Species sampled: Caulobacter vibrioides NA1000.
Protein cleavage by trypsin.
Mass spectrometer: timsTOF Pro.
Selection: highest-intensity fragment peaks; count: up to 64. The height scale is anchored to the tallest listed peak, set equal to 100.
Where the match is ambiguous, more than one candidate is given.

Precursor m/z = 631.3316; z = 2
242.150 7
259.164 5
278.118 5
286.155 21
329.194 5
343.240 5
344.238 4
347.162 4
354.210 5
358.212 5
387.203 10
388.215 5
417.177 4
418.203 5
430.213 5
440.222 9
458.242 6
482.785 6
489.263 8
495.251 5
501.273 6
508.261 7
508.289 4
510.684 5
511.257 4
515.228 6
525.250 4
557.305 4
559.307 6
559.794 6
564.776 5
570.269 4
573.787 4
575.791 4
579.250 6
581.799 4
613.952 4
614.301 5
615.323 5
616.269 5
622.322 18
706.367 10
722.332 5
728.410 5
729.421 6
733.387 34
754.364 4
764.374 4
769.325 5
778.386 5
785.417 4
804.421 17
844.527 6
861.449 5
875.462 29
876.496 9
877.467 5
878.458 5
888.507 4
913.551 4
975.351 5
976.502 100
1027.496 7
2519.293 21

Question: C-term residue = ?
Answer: Lysine [K].

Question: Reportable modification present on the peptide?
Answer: None to report.

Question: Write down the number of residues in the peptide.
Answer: 12 amino acid residues.

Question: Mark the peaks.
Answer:
ion	m/z
y7	733.387
y8 +A	804.421
y9 +A	875.462
y10 +T	976.502
y11²⁺ +W	581.799
b2 +VW	286.155
b3 +T	387.203
b4 +A	458.242
prec-H2O²⁺	622.322
int DFGP	417.177

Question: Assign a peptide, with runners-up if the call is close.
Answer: VWTAAADFGPVK
Reliability: 99%

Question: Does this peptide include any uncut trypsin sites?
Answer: No site was missed.

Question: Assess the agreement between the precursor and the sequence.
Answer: By calculation the m/z is 631.3324, which means an error of -1.3 ppm.

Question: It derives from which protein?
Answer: Small-conductance mechanosensitive channel (mcsS, A0A0H3CDV2), residues 252 to 263.